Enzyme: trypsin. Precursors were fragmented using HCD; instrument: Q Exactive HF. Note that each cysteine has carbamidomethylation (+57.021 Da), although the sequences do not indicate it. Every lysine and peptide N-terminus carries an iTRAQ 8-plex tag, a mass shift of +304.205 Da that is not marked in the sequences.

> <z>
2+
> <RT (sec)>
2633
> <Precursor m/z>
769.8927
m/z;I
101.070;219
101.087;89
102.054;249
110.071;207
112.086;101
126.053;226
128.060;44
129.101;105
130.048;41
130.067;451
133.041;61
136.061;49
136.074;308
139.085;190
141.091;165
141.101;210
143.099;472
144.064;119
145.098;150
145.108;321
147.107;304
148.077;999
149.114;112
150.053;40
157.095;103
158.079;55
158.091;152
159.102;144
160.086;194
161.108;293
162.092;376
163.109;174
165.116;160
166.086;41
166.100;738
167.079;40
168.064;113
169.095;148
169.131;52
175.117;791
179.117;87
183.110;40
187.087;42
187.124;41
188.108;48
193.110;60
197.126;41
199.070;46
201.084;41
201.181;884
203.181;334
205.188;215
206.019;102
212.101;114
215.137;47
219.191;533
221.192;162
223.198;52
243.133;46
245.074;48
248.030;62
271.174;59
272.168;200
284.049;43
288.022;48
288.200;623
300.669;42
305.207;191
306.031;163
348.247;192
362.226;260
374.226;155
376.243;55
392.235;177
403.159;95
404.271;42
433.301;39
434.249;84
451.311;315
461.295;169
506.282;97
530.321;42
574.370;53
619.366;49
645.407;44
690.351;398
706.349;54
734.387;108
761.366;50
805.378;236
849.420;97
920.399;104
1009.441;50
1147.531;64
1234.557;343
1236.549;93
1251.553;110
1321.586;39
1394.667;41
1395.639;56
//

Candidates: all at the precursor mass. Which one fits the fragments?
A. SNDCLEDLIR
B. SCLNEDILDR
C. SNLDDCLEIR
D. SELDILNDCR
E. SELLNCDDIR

Candidate C: SNLDDCLEIR. Matched b and y ions: 4 for A, 2 for B, 12 for C, 2 for D and 3 for E.

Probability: 99%
Assignments: imm(E) 102.054, imm(R-NH3) 112.086, imm(C(cam)) 133.041, y1-NH3 158.091, y1 175.117, y2-NH3 271.174, y2 288.200, tag ion 305.207, b1 392.235, b2 506.282, y4 530.321, b3 619.366, y5 690.351, b4 734.387, p-NH3++ 761.366, y6 805.378, b5 849.420, y7 920.399, b6 1009.441, y9 1147.531, b8-NH3 1234.557, b8 1251.553